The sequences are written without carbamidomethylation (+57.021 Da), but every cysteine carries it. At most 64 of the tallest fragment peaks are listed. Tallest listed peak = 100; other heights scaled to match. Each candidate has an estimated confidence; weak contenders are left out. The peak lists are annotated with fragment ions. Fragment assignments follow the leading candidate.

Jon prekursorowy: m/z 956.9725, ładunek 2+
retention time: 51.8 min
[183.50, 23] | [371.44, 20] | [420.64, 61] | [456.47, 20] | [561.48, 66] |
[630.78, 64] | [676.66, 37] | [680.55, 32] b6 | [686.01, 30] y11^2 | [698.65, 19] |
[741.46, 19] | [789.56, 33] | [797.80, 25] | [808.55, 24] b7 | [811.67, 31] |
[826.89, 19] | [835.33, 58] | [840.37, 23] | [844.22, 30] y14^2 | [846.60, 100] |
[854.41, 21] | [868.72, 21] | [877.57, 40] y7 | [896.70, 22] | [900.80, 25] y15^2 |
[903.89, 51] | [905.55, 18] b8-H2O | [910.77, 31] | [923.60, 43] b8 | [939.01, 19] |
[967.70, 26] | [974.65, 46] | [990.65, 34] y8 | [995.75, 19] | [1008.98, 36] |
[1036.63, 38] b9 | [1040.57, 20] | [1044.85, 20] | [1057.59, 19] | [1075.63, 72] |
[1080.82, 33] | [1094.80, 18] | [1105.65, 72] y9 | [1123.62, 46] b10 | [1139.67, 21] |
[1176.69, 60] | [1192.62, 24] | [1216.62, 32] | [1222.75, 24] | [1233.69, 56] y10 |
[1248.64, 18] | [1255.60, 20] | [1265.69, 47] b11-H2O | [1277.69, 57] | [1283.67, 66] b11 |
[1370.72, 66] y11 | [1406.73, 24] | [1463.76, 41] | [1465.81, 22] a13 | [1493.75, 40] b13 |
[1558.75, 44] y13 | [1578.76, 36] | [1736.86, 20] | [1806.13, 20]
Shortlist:
1. LIQGMHQDLSCPICLK - 99%
Formula: C81H137N23O24S3; Monoisotopic mass: 1911.9369 Da; Precursor error: -3.4 ppm; Bond coverage: 11 of 15; Neutral mass: 1911.930 Da; Residues the ladder does not order: G4-M5, P12-I13, C14-K16

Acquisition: Sample source (organism): Pogona vitticeps. The digestion used trypsin. Mass spectrometer used: Orbitrap Fusion Lumos. MS2 resolution: low (0.5 m/z tolerance).